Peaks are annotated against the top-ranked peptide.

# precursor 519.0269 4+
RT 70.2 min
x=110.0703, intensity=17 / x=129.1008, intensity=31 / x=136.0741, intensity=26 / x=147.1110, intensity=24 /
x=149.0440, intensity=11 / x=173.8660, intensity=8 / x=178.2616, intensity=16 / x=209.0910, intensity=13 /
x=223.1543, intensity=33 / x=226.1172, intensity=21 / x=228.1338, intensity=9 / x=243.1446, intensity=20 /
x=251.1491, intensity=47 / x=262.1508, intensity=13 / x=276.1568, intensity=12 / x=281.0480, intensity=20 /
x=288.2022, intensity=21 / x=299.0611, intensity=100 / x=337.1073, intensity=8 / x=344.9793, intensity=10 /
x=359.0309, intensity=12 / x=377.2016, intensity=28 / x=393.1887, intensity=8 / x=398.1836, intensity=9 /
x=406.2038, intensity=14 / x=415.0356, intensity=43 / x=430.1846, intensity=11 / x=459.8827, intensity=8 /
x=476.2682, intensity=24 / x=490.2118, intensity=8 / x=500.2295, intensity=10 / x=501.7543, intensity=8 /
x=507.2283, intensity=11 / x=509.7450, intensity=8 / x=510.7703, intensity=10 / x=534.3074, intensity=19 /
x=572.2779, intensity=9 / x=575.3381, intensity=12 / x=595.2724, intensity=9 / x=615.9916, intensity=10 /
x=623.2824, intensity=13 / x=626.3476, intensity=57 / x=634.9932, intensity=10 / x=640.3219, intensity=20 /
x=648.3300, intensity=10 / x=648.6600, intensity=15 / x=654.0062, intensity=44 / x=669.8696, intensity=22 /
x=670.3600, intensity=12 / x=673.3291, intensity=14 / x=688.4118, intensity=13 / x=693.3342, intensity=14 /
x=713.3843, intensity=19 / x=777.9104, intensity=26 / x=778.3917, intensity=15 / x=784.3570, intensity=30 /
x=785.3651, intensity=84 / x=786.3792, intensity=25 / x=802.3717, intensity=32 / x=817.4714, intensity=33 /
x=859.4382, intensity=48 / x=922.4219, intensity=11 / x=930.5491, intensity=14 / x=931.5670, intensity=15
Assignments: 147.1110 y1 +K, 276.1568 y2 +E, 377.2016 y3 +T, 476.2682 y4 +V, 575.3381 y5 +V, 688.4118 y6 +L, 817.4714 y7 +E, 930.5491 y8 +I, 534.3074 y9^2 +H, 626.3476 y11^2 +PS, 669.8696 y12^2 +S, 713.3843 y13^2 +S, 777.9104 y14^2 +E, 859.4382 y15^2 +Y, 615.9916 y16^3 +K, 654.0062 y17^3 +N, 228.1338 b2 +IN, 648.3300 b5 +KYE, 572.2779 b10^2, 693.3342 b12^2 +IE, 129.1008 y1-18, 251.1491 b4-18^2, 243.1446 int. NK, 110.0703 immonium H, 136.0741 immonium Y
Putative IDs: {"INKYESSPSHIELVVTEK": "near certain, 99%"}
Modifications: none
Molecular formula: C92H149N23O31
Monoisotopic mass: 2072.0790 Da
Error: -0.2 ppm
Explained intensity: 44%
Bond coverage: 16 of 17
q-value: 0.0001
Measured neutral mass: 2072.078 Da
Stretches of unproven order: P8-S9

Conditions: Conditions of this sample: organism: Saccharomyces cerevisiae. Digestion: trypsin. Fragment ions were generated by HCD.